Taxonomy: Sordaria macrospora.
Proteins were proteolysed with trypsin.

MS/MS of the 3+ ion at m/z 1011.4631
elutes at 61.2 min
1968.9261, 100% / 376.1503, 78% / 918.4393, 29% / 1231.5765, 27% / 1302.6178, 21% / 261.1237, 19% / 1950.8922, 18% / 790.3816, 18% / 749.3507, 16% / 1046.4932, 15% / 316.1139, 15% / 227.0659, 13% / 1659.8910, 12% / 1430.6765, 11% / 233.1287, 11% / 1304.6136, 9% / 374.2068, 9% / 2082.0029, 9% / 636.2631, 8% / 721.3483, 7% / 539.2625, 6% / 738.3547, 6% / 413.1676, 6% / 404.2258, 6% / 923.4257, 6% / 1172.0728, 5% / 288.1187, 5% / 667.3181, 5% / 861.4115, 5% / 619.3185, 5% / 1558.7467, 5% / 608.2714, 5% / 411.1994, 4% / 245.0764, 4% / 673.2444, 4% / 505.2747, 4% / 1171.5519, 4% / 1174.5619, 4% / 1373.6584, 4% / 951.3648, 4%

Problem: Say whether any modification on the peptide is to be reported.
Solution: Yes, this peptide has acetylation on the N-terminus.

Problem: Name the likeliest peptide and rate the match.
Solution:
1) (ac)-SDAPYDPYIPAGGQQGAAGQQGAGNNTGTAR (99%)

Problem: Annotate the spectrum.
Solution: 227.0659 b2-H2O, 233.1287 internal-PY-CO, 245.0764 b2, 261.1237 internal-PY, 288.1187 a3, 316.1139 b3, 374.2068 internal-PYI, 376.1503 internal-PYD, 404.2258 y4, 411.1994 internal-PAGGQ, 413.1676 b4, 505.2747 y5, 619.3185 y6, 636.2631 internal-PYDPY, 673.2444 b6-H2O, 749.3507 internal-PYDPYI, 790.3816 y8, 861.4115 y9, 918.4393 y10, 951.3648 b8, 1046.4932 y11, 1171.5519 y25^2, 1174.5619 y12, 1231.5765 y13, 1302.6178 y14, 1373.6584 y15, 1430.6765 y16, 1558.7467 y17, 1950.8922 y22-H2O, 1968.9261 y22, 2082.0029 y23